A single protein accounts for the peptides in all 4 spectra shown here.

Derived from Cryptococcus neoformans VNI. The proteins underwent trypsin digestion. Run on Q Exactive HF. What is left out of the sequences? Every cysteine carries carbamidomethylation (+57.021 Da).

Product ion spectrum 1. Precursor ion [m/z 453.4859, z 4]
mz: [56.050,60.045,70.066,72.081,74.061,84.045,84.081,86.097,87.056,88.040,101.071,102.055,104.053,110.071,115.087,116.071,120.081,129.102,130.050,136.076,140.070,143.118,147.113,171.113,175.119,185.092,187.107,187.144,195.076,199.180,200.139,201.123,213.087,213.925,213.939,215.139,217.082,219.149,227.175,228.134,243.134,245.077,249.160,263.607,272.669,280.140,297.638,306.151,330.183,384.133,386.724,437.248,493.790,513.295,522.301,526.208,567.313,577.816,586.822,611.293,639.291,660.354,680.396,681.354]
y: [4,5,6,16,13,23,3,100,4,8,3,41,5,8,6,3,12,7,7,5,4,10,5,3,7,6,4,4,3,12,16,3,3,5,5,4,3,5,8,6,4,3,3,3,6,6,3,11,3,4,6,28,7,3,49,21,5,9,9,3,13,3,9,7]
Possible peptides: {"AAHMDLEGLTLDRNVR": 0.99}
Identified fragments:
ion	m/z
V immonium	72.08
T immonium	74.06
E-18 immonium	84.05
L/I immonium	86.10
N immonium	87.06
D immonium	88.04
E immonium	102.06
M immonium	104.05
H immonium	110.07
a2	115.09
GL-28 internal	143.12
GL internal	171.11
y1	175.12
LT-28 internal	187.14
LT internal	215.14
LE internal	243.13
b5^2	263.61
y4^2	272.67
b3	280.14
y5^2	330.18
HMD internal	384.13
y6^2	386.72
y7^2	437.25
y8^2	493.79
y9-18^2	513.30
y9^2	522.30
b5	526.21
y10-18^2	577.82
y10^2	586.82
a6	611.29
b6	639.29

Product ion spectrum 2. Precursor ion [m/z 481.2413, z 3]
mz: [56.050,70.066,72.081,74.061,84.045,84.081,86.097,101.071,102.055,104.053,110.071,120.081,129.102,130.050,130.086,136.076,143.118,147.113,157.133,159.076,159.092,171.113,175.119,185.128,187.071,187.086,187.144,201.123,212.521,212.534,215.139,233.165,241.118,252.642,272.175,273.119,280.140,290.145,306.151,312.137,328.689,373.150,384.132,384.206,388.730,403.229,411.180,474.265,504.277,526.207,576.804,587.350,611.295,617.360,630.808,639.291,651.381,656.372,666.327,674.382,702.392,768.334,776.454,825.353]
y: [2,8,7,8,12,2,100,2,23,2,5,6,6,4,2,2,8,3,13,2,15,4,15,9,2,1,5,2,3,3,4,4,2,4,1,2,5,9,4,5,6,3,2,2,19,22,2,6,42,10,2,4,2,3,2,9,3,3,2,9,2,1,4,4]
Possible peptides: {"AAHMDLEGLTLDR": 0.99}
Identified fragments:
ion	m/z
T immonium	74.06
E-18 immonium	84.05
L/I immonium	86.10
E immonium	102.06
M immonium	104.05
H immonium	110.07
GL-28 internal	143.12
EG-28 internal	159.08
GL internal	171.11
y1	175.12
EG internal	187.07
LT-28 internal	187.14
LT internal	215.14
y4^2	252.64
y2-17	273.12
b3	280.14
y2	290.15
y6-18^2	328.69
HMD internal	384.13
y3	403.23
b4	411.18
y4	504.28
b5	526.21
a6	611.30
y5	617.36
b6	639.29
y6-18	656.37
y6	674.38
b7	768.33
b8	825.35

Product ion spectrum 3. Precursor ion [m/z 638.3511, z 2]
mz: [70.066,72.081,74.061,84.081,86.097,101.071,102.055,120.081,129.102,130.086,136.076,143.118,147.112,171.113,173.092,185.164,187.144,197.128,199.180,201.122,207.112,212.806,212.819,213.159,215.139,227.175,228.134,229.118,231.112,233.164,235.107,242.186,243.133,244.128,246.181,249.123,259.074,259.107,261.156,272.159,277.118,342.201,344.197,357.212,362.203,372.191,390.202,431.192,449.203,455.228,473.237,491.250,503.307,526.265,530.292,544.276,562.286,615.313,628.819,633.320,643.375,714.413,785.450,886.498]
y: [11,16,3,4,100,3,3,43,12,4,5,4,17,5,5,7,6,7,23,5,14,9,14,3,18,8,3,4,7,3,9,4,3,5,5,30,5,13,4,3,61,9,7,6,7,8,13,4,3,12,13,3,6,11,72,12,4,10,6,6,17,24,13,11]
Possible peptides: {"EFITAAIPASQK": 0.99}
Identified fragments:
ion	m/z
P immonium	70.07
T immonium	74.06
K-17 immonium	84.08
L/I immonium	86.10
Q immonium	101.07
a1	102.06
F immonium	120.08
y1-18	129.10
y1-17	130.09
y1	147.11
TA internal	173.09
IT-28 internal	187.14
IT-18 internal	197.13
IT internal	215.14
TAA internal	244.13
a2	249.12
b2-18	259.11
b2	277.12
ITAA internal	357.21
y3	362.20
b3-18	372.19
b3	390.20
b4-18	473.24
b4	491.25
y5	530.29
b5-18	544.28
b5	562.29
b6-18	615.31
b6	633.32
y6	643.38
y7	714.41
y8	785.45
y9	886.50

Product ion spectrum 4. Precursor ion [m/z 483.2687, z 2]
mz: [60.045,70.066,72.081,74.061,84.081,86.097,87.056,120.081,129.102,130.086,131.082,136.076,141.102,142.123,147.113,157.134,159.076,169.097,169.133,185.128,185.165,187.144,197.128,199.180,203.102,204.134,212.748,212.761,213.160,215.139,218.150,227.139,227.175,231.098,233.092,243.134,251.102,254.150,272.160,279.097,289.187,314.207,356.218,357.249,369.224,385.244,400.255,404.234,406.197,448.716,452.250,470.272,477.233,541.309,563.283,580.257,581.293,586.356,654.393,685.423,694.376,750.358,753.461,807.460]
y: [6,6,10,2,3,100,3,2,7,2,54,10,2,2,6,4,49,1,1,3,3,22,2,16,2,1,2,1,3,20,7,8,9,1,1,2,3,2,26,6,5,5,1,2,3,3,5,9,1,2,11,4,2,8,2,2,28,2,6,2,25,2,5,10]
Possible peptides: {"SALLEYAAK": 0.99}
Identified fragments:
ion	m/z
a1	60.05
K-17 immonium	84.08
L/I immonium	86.10
y1-18	129.10
y1-17	130.09
a2	131.08
Y immonium	136.08
y1	147.11
AL-28 internal	157.13
b2	159.08
AL internal	185.13
LL-28 internal	199.18
LE-28 internal	215.14
y2	218.15
LL internal	227.18
LE internal	243.13
b3-18	254.15
b3	272.16
y3	289.19
LLE internal	356.22
a4	357.25
b4	385.24
y7^2	404.23
LEY internal	406.20
y4	452.25
LEYA internal	477.23
y5-18	563.28
y5	581.29
y6	694.38
y7	807.46

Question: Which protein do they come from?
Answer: Argininosuccinate synthase (CNAG_00930, J9VRF4).

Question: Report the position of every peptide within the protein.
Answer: SALLEYAAK (162-170), AAHMDLEGLTLDR (296-308), AAHMDLEGLTLDRNVR (296-311), EFITAAIPASQK (337-348).

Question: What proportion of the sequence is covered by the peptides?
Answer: Coverage 9% (37/429 residues).